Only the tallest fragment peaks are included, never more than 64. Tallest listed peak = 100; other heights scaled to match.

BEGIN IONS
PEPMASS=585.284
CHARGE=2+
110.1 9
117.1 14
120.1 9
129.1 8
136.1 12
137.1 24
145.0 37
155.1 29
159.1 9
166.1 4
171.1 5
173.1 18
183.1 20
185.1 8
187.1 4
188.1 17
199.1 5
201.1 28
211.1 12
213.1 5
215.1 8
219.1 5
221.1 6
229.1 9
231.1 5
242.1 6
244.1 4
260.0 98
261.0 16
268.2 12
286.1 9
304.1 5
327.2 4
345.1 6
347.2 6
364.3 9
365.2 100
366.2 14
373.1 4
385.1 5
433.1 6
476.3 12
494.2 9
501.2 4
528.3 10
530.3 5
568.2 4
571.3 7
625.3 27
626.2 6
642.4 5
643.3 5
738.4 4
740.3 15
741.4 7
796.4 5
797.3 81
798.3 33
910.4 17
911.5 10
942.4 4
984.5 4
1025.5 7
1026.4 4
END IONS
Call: SGDLGDMEPLK(+8.01)
Assignment confidence: 0.99
PTMs: a heavy SILAC label on K11; Molecular formula: C42[13C]6H80N10[15N]2O19S; Calculated mass: 1168.5525 Da; Species: Homo sapiens; Neutral mass: 1168.553 Da; Order not fixed by the main ion series: S1-G2
Explained peaks: 155.1 (y1), 268.2 (y2), 365.2 (y3), 494.2 (y4), 625.3 (y5), 740.3 (y6), 797.3 (y7), 910.4 (y8), 1025.5 (y9), 145.0 (b2), 260.0 (b3), 373.1 (b4), 137.1 (y1-H2O), 347.2 (y3-H2O), 476.3 (y4-H2O), 242.1 (b3-H2O), 117.1 (a2), 345.1 (a4), 366.2 (y3 isotope), 626.2 (y5 isotope), 741.4 (y6 isotope), 798.3 (y7 isotope), 911.5 (y8 isotope), 1026.4 (y9 isotope)

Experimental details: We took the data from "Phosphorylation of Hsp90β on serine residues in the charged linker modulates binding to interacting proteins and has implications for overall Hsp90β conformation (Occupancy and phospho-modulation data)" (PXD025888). The sample comes from Homo sapiens. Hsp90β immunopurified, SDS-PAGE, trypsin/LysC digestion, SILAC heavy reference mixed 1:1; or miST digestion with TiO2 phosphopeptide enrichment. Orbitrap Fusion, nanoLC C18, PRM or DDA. Analysis was carried out on Orbitrap Fusion. Expect fragment mass errors of up to 0.5 m/z.